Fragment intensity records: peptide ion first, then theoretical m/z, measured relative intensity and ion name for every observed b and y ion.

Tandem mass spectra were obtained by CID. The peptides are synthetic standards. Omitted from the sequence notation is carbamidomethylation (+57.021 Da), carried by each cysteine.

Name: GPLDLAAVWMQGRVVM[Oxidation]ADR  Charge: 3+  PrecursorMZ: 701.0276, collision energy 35
268.166 30 b3+
361.183 20 y3+
383.193 90 b4+
431.732 20 y7++
460.243 70 y8++
496.277 170 b5+
508.218 30 y4+
524.272 90 y9++
567.314 120 b6+
589.792 100 y10++
607.287 50 y5+
638.351 110 b7+
682.832 480 y11++
706.355 20 y6+
732.366 340 y12++
737.419 120 b8+
747.898 70 b14++
767.885 789 y13++
797.432 20 b15++
803.403 999 y14++
859.945 410 y15++
862.456 20 y7+
870.950 20 b16++
906.468 20 b17++
917.459 629 y16++
919.478 40 y8+
923.499 70 b9+
963.982 40 b18++
974.001 270 y17++
1054.539 20 b10+
1182.598 20 b11+

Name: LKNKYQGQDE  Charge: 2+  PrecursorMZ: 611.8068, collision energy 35
242.186 70 b2+
263.087 80 y2+
356.229 440 b3+
388.227 20 b6++
391.146 40 y3+
448.167 70 y4+
480.767 130 b8++
484.324 120 b4+
538.280 999 b9++
555.265 180 y9++
576.226 60 y5+
647.388 70 b5+
739.289 110 y6+
775.446 210 b6+
832.468 70 b7+
867.384 70 y7+
960.526 80 b8+
981.427 460 y8+
1075.553 20 b9+

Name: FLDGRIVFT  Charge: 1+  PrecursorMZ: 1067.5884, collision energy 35
589.309 90 b5+
692.409 999 y6+
702.393 30 b6+
801.462 50 b7+
807.436 30 y7+
920.520 100 y8+
948.530 240 b8+

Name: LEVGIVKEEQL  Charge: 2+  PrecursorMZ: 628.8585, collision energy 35
243.134 460 b2+
260.160 140 y2+
342.202 170 b3+
370.239 10 b7++
373.208 20 y6++
389.203 20 y3+
399.224 140 b4+
429.750 20 y7++
458.261 30 y8++
499.282 130 b9++
507.795 410 y9++
512.308 450 b5+
518.246 30 y4+
563.311 999 b10++
572.316 70 y10++
611.376 699 b6+
646.341 450 y5+
739.471 50 b7+
745.409 999 y6+
858.493 130 y7+
868.514 70 b8+
915.515 549 y8+
997.556 360 b9+
1014.583 589 y9+
1125.615 50 b10+
1143.626 20 y10+

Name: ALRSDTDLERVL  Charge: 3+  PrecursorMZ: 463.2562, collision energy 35
185.128 30 b2+
231.170 20 y2+
258.661 20 y4++
315.203 280 y5++
322.672 40 b6++
341.230 20 b3+
372.716 70 y6++
380.185 330 b7++
387.271 210 y3+
423.240 60 y7++
428.262 70 b4+
436.727 240 b8++
480.753 10 y8++
501.249 70 b9++
516.314 649 y4+
524.269 20 y9++
543.289 50 b5+
579.299 160 b10++
602.320 100 y10++
628.833 320 b11++
629.398 999 y5+
644.336 120 b6+
744.425 40 y6+
759.363 240 b7+
872.447 20 b8+